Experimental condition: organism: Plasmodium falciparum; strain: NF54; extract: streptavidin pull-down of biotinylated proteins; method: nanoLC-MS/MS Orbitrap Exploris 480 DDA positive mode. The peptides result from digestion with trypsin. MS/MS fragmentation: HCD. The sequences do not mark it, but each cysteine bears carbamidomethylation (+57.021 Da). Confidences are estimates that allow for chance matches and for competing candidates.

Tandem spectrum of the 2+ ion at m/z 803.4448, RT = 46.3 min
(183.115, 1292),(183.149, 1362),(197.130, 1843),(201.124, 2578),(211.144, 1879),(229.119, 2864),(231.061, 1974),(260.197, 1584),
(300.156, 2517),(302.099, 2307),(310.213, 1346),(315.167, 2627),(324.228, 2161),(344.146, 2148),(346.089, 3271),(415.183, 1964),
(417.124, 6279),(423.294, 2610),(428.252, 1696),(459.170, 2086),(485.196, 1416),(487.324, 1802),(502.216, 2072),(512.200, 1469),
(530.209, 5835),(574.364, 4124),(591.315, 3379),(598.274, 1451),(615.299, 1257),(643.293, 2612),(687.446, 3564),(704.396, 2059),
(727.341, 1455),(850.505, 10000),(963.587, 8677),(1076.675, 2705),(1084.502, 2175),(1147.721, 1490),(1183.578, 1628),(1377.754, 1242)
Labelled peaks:
mz,ion
850.51,y7
963.59,y8
417.12,internal DDDA
530.21,b5
574.36,y5
687.45,y6
346.09,internal DDD
229.12,b2
1076.68,y9
315.17,internal ISN
643.29,b6
201.12,a2
300.16,internal DAL
302.10,internal DDA
344.15,b3
459.17,b4
502.22,a5
231.06,internal DD
415.18,internal DDAL
487.32,y4
428.25,internal ISNL
260.20,y2
1147.72,y10
512.20,b5-H2O
615.30,a6
1377.75,y12
Hits:
- LDDDALIYISNLIK: 99%
Precursor error: +5.5 ppm
Explained intensity: 76%
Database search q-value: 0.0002
Measured neutral mass: 1604.875 Da
Order not shown by the fragments: L1-D2, N11-L12, I13-K14